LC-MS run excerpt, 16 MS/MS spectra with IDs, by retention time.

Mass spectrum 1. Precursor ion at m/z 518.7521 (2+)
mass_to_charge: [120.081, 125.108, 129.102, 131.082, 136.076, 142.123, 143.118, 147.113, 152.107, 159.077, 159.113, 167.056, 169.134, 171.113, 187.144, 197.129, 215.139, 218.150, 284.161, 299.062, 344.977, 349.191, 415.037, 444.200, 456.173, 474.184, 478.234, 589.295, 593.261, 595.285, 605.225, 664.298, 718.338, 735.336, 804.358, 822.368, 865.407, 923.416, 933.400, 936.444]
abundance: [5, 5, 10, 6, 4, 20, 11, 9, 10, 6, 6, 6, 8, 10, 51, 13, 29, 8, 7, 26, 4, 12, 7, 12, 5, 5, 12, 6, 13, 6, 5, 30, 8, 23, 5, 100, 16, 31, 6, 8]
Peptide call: LTSAADEMAK [near certain, 99%]
Ion assignments:
822.368,y8
187.144,a2
923.416,y9
664.298,y6
215.139,b2
735.336,y7
197.129,b2-18
593.261,y5
349.191,y3
478.234,y4
129.102,y1-18
147.113,y1
218.150,y2
284.161,b3-18
159.077,int(SA)
131.082,int(SA-28)
804.358,y8-18

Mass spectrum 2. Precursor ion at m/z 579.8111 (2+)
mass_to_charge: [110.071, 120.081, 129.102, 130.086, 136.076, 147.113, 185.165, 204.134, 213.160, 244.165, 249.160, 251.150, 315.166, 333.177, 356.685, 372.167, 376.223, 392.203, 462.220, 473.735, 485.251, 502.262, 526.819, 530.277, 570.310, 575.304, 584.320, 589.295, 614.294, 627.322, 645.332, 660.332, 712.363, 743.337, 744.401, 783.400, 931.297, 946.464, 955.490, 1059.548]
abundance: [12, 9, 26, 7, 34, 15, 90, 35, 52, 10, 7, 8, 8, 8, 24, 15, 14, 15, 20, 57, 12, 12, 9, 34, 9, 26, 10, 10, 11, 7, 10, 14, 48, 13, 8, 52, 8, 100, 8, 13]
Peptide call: VLYAHIEEGK [near certain, 99%]
Ion assignments:
946.464,y8
185.165,a2
473.735,y8^2+
783.400,y7
213.160,b2
712.363,y6
204.134,y2
136.076,imm. Y
530.277,y9^2+
129.102,y1-18
575.304,y5
356.685,y6^2+
462.220,y4
147.113,y1
372.167,int(YAH)
392.203,y7^2+
376.223,b3
1059.548,y9
110.071,imm. H
485.251,int(LYAH)
584.320,b5
251.150,int(HI)
315.166,y3-18
955.490,b8
333.177,y3
130.086,y1-17

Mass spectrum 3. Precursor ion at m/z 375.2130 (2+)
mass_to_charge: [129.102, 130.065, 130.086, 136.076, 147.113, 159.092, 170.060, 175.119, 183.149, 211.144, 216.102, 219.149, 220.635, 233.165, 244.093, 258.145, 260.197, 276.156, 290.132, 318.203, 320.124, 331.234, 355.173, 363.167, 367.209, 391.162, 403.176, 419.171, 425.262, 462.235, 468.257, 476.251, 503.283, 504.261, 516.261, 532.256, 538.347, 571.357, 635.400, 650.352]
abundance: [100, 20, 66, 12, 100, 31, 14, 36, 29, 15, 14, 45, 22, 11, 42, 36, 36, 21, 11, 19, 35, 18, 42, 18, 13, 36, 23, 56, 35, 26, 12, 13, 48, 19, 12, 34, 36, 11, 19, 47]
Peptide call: VFGDAIK [near certain, 99%]
Ion assignments:
129.102,y1-18
147.113,y1
130.086,y1-17
503.283,y5
650.352,y6
219.149,a2
244.093,int(GDA)
391.162,int(FGDA)
260.197,y2
320.124,int(FGD)
331.234,y3

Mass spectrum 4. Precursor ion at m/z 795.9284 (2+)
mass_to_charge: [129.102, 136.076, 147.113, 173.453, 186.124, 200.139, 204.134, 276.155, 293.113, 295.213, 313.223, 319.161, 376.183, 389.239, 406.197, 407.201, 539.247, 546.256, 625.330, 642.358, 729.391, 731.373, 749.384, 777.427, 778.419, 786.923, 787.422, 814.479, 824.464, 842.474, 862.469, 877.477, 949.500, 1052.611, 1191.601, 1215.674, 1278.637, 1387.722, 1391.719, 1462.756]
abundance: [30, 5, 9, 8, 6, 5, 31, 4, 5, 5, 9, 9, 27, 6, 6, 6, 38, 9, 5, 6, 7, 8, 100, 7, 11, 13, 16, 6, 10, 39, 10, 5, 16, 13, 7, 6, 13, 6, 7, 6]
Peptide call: KALSNQSIPIYGDGK [near certain, 99%]
Ion assignments:
749.384,y7
842.474,b8
539.247,y5
204.134,y2
129.102,y1-18
376.183,y4
787.422,precursor-17^2+
949.500,y9
1052.611,b10
786.923,precursor-18^2+
1278.637,y12
824.464,b8-18
862.469,y8
147.113,y1
313.223,b3
319.161,y3
546.256,int(PIYGD)
731.373,y7-18
1391.719,y13
1191.601,y11
729.391,b7
186.124,y2-18
814.479,a8
1387.722,b13
642.358,b6
1215.674,b11
1462.756,y14
625.330,b6-17
136.076,imm. Y
200.139,b2
295.213,b3-18

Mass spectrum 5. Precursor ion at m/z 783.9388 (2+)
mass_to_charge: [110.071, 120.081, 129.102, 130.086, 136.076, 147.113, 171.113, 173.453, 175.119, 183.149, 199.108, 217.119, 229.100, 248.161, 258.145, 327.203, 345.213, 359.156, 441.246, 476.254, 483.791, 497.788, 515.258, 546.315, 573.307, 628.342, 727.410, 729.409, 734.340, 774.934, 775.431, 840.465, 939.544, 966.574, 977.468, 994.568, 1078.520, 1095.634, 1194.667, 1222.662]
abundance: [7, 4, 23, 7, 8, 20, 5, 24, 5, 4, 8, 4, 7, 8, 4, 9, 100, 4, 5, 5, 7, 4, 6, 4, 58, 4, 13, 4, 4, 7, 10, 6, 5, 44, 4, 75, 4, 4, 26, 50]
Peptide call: RTGAEIVGPIPMPTK [near certain, 99%]
Ion assignments:
345.213,y3
994.568,b10
573.307,y5
1222.662,b12
966.574,a10
1194.667,a12
129.102,y1-18
147.113,y1
727.410,b7
775.431,precursor-17^2+
327.203,y3-18
248.161,y2
199.108,int(PT)
774.934,precursor-18^2+
229.100,int(PM)
130.086,y1-17
515.258,b5
840.465,y8
476.254,y4
171.113,int(PT-28)
441.246,b9^2+
546.315,b11^2+
628.342,b6
497.788,b10^2+
359.156,int(TGAE)

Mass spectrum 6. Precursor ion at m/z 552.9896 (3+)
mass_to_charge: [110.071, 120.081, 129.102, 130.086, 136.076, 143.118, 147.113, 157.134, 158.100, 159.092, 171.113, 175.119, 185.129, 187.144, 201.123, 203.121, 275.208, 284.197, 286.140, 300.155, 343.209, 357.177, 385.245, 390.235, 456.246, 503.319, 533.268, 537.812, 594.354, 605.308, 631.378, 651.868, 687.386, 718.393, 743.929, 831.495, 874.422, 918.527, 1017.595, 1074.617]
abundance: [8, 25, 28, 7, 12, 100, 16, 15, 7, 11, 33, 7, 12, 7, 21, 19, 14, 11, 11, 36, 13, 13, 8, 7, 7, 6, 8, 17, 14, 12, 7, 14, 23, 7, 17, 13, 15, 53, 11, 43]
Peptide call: GILADIGVSSLQLDKK [near certain, 99%]
Ion assignments:
143.118,a2
918.527,y8
1074.617,y10
300.155,int(LAD)
171.113,b2
129.102,y1-18
687.386,y13^2+
201.123,int(SL)
743.929,y14^2+
537.812,y10^2+
147.113,y1
157.134,int(LA-28)
275.208,y2
594.354,y11^2+
651.868,y12^2+
831.495,y7
357.177,int(QLD)
185.129,int(LA)
286.140,int(DIG)
1017.595,y9
284.197,b3
390.235,y3
130.086,y1-17
631.378,y5
503.319,y4

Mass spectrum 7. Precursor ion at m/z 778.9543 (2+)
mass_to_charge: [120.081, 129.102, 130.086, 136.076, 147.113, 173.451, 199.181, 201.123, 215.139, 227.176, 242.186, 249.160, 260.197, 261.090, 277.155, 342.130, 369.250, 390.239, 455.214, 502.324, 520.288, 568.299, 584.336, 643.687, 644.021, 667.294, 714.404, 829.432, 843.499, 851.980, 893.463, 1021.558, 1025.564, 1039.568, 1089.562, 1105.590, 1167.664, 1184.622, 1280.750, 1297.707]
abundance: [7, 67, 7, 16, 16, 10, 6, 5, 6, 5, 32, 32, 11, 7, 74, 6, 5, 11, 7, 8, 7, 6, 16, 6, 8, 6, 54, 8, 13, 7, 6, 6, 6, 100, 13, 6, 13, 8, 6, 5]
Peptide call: YLIKPIDPDELLK [near certain, 99%]
Ion assignments:
1039.568,y9
277.155,b2
129.102,y1-18
714.404,y6
242.186,y2-18
249.160,a2
584.336,y10^2+
147.113,y1
136.076,imm. Y
1167.664,y10
843.499,b7
260.197,y2
390.239,b3
502.324,y4
829.432,y7
1184.622,b10
455.214,int(PDEL)
130.086,y1-17
520.288,y9^2+
568.299,int(PDELL)
1021.558,y9-18
1280.750,y11
199.181,int(LI-28)
342.130,int(PDE)
667.294,int(PIDPDE)
227.176,int(LI)
1297.707,b11

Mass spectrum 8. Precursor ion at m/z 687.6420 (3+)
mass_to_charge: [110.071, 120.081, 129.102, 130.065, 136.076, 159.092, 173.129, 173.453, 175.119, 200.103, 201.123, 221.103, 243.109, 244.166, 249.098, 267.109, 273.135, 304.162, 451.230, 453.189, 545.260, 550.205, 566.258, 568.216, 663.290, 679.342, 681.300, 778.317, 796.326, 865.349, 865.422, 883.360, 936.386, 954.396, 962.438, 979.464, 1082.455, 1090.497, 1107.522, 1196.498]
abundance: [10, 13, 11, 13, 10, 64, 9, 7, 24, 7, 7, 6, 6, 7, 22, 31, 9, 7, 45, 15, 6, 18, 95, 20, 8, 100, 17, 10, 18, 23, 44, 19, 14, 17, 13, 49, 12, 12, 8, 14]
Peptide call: EHWDIDSAQNWIDFER [near certain, 99%]
Ion assignments:
679.342,y5
566.258,y4
159.092,imm. W
979.464,y7
451.230,y3
865.422,y6
267.109,b2
175.119,y1
865.349,b7-18
249.098,b2-18
568.216,b4
883.360,b7
550.205,b4-18
796.326,b6
681.300,b5
954.396,b8
453.189,b3
936.386,b8-18
1196.498,b10
120.081,imm. F
962.438,y7-17
1082.455,b9
1090.497,y8-17
110.071,imm. H
778.317,b6-18
663.290,b5-18
1107.522,y8
200.103,int(AQ)
304.162,y2
545.260,y8-18^2+
243.109,int(QN)

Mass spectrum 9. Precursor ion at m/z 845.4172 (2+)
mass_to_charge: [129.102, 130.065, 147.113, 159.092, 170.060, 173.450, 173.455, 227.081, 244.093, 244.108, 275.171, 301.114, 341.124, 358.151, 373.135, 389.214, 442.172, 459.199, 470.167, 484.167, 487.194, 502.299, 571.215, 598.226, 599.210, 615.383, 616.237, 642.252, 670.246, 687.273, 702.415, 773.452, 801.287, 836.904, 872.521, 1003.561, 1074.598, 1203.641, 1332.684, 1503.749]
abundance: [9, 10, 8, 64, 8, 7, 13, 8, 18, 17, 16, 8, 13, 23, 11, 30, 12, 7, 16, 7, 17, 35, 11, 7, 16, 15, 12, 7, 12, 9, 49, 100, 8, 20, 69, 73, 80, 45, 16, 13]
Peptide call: WGNEEAMVASILNGAK [near certain, 99%]
Ion assignments:
773.452,y8
1074.598,y11
1003.561,y10
872.521,y9
159.092,imm. W
702.415,y7
1203.641,y12
502.299,y5
389.214,y4
358.151,b3
836.904,precursor-17^2+
244.093,int(NE)
487.194,b4
244.108,b2
599.210,b5-17
470.167,b4-17
1332.684,y13
275.171,y3
615.383,y6
1503.749,y15
341.124,b3-17
670.246,b6-17
616.237,b5
373.135,int(NEE)
687.273,b6
129.102,y1-18
801.287,b7-17
301.114,int(GNE)
147.113,y1
459.199,a4
598.226,b5-18

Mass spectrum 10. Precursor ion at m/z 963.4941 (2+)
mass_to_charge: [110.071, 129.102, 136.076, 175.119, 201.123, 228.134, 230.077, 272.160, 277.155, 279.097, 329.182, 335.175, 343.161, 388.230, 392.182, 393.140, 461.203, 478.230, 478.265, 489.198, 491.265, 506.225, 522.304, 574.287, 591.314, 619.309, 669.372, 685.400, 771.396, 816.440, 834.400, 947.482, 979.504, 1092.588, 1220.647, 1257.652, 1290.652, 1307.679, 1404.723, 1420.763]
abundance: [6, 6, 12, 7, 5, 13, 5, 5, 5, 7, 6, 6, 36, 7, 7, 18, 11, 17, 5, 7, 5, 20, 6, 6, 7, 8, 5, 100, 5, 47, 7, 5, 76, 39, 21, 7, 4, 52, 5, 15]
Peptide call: LNDYLSQLYMPSLNVR [near certain, 99%]
Ion assignments:
685.400,y6
979.504,y8
1307.679,y11
816.440,y7
1092.588,y9
343.161,b3
1220.647,y10
506.225,b4
393.140,int(NDY)
478.230,a4
1420.763,y12
228.134,b2
136.076,imm. Y
619.309,b5
175.119,y1
392.182,int(DYL)
279.097,int(DY)
388.230,y3
489.198,b4-17
834.400,b7
591.314,a5
329.182,int(LSQ)
947.482,b8
277.155,int(YL)
230.077,int(ND)
1290.652,y11-17
Likely co-fragmented peptide: SIALHFHALMIAEGVGMK, charge 2, m/z 963.01; its peaks: b2 201.123, b3 272.160, y3 335.175, y5 491.265, b5 522.304, b6 669.372

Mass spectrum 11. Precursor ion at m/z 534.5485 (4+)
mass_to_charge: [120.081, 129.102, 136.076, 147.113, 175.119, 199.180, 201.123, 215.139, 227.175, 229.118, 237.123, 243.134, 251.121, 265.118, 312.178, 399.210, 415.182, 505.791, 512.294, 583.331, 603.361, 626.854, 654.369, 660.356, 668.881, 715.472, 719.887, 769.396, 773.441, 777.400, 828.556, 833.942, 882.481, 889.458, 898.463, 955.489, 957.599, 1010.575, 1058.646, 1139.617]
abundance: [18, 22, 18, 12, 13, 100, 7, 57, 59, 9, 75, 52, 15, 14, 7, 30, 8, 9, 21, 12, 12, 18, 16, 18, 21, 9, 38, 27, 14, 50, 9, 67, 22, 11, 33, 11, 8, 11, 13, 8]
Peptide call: LLLELDGELEKLDAALSHR [near certain, 99%]
Ion assignments:
199.180,a2
833.942,y15^2+
227.175,b2
215.139,int(LE-28)
243.134,int(LE)
777.400,y14^2+
719.887,y13^2+
898.463,y16^2+
399.210,y3
769.396,y7
882.481,y8
512.294,y4
626.854,y11^2+
654.369,y6
175.119,y1
583.331,y5
889.458,y16-18^2+
1010.575,y9
505.791,y9^2+
229.118,int(LD)
1139.617,y10
415.182,int(ELDG)
312.178,y2
201.123,int(LS)

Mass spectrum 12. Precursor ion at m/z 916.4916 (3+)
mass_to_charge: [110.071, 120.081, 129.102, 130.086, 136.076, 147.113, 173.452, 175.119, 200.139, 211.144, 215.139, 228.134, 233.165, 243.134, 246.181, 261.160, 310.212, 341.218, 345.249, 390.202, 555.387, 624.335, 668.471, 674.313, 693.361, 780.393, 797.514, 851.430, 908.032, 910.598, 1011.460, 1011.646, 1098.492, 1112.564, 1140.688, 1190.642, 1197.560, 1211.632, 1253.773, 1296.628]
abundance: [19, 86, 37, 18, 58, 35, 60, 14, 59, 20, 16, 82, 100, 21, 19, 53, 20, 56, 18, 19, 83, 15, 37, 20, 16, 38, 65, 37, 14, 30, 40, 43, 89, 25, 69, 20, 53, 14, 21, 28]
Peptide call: FIETNDAQKANDFIETLELPIVVK [near certain, 99%]
Ion assignments:
233.165,a2
120.081,imm. F
555.387,y5
1140.688,y10
797.514,y7
200.139,int(KA)
261.160,b2
1011.646,y9
129.102,y1-18
668.471,y6
147.113,y1
910.598,y8
243.134,int(IE)
1253.773,y11
674.313,b12^2+
310.212,int(PIV)
211.144,int(LP)
390.202,b3
246.181,y2
345.249,y3
130.086,y1-17
215.139,int(TL)
Likely co-fragmented peptide: NILPLLEGNPEYVVVSC[Carbamidomethyl]ASC[Carbamidomethyl]TTALK, charge 3, m/z 916.80; its peaks: b2 228.134, b3 341.218, y6 693.361, y7 780.393, y8 851.430, y9 1011.460, y10 1098.492, b11 1190.642, y11 1197.560, y12 1296.628

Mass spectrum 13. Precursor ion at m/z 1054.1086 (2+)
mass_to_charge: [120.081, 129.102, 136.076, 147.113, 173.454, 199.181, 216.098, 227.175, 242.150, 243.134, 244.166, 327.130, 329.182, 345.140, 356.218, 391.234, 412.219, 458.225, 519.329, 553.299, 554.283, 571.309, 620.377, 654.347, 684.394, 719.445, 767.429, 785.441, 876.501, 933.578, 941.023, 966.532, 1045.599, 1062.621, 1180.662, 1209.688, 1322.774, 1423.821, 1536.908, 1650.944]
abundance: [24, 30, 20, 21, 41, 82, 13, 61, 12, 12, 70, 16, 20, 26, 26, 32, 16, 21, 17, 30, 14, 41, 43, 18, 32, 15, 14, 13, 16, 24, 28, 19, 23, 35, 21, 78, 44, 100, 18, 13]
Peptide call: LIETNITLFETLVTKFPK [near certain, 99%]
Ion assignments:
1423.821,y12
199.181,a2
1209.688,y10
244.166,y2
227.175,b2
1322.774,y11
620.377,y5
571.309,b5
1062.621,y9
684.394,b6
391.234,y3
129.102,y1-18
553.299,b5-18
941.023,y16^2+
345.140,int(ETN)
356.218,b3
933.578,y8
120.081,imm. F
1045.599,b9
147.113,y1
458.225,int(IETN)
329.182,int(TNI)
1536.908,y13
519.329,y4
876.501,y15^2+
327.130,int(ETN-18)
719.445,y6
554.283,b5-17
767.429,b7-18
785.441,b7
1650.944,y14
216.098,int(TN)
243.134,int(IE)

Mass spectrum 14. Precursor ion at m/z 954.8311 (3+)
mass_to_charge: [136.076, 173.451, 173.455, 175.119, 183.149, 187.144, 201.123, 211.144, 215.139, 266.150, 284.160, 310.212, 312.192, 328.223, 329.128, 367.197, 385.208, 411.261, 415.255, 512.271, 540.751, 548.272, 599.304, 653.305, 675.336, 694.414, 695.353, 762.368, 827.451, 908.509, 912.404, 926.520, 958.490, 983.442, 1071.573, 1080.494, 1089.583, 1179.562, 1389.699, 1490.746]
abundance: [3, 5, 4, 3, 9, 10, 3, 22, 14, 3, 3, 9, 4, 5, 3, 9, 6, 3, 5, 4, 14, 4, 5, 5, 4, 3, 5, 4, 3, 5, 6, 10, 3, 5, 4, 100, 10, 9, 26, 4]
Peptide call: TLISPDSLVYPSVTPLVPAC[Carbamidomethyl]VWYER [near certain, 99%]
Ion assignments:
1080.494,y8
1389.699,y11
211.144,int(PL)
215.139,b2
540.751,y8^2+
1089.583,b10
187.144,a2
926.520,b9
183.149,int(PL-28)
1179.562,y9
310.212,b3-18
385.208,int(PSVT)
912.404,y6
983.442,y7
908.509,b9-18
415.255,b4
653.305,y4
328.223,b3
695.353,y11^2+
312.192,int(TPL)
675.336,int(PDSLVY)
512.271,int(PDSLV)
1071.573,b10-18
1490.746,y12
201.123,int(IS)
827.451,b8
136.076,imm. Y
266.150,int(PSV-18)
329.128,int(PAC[Carbamidomethyl])
175.119,y1
284.160,int(PSV)
411.261,int(LISP)

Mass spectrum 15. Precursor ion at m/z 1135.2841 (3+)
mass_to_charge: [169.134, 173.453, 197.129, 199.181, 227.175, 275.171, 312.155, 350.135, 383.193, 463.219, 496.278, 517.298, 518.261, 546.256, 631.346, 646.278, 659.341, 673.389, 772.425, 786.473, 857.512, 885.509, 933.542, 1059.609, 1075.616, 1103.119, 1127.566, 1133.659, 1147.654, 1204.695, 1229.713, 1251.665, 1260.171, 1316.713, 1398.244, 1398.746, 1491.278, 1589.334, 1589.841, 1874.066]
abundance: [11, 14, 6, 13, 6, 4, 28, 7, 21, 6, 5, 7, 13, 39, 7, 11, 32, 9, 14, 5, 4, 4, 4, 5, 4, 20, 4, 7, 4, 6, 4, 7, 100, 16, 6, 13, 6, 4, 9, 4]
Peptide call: IIPVDAYIPGC[Carbamidomethyl]PPHPASIIYGLTTALGVLEQK [very likely, 90%]
Ion assignments:
1260.171,y24^2+
546.256,int(PVDAY)
659.341,int(PVDAYI)
312.155,int(PVD)
383.193,int(PVDA)
1103.119,y21^2+
1316.713,y25^2+
772.425,b7
199.181,a2
1398.746,y26^2+ iso1
169.134,int(PV-28)
646.278,int(PGC[Carbamidomethyl]PPH)
1589.841,y30^2+ iso1
673.389,y6
517.298,y4
1251.665,y24-17^2+
350.135,int(DAY)
463.219,int(DAYI)
1491.278,y28^2+
227.175,b2
197.129,int(PV)
1398.244,y26^2+
786.473,y7
1059.609,y10
1589.334,y30^2+
885.509,b8
275.171,y2
857.512,y8
1229.713,y12
1874.066,y18

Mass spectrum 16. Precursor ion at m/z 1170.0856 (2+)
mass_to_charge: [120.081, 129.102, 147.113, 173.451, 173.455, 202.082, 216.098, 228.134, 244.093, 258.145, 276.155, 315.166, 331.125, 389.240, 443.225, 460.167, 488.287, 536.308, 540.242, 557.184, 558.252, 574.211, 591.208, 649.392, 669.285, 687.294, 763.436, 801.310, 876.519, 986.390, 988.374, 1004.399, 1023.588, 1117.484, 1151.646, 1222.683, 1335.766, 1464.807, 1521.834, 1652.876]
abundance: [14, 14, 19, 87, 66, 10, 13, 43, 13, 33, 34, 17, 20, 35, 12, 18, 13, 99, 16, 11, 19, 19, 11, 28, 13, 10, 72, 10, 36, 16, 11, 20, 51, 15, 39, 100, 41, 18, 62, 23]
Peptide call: INSQDEMGEIAQFINIFIEK [near certain, 99%]
Ion assignments:
1222.683,y10
536.308,y4
763.436,y6
1521.834,y13
1023.588,y8
228.134,b2
1335.766,y11
1151.646,y9
876.519,y7
389.240,y3
276.155,y2
258.145,y2-18
649.392,y5
1652.876,y14
331.125,int(SQD)
1004.399,b9
147.113,y1
558.252,b5
460.167,int(SQDE)
1464.807,y12
315.166,b3
540.242,b5-18
986.390,b9-18
1117.484,b10
120.081,imm. F
129.102,y1-18
216.098,int(SQ)
669.285,b6-18
244.093,int(QD)
488.287,int(FINI)
443.225,b4
687.294,b6
801.310,b7-17
202.082,int(NS)

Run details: Organisms in this study: Sulfurospirillum multivorans and Sulfurospirillum cavolei NBRC 109482. Experimental condition: material: cells; extract: crude extract, short SDS gel cleanup. Cleaved with trypsin. The mass spectrometer used was Orbitrap Fusion, with HCD as the fragmentation method.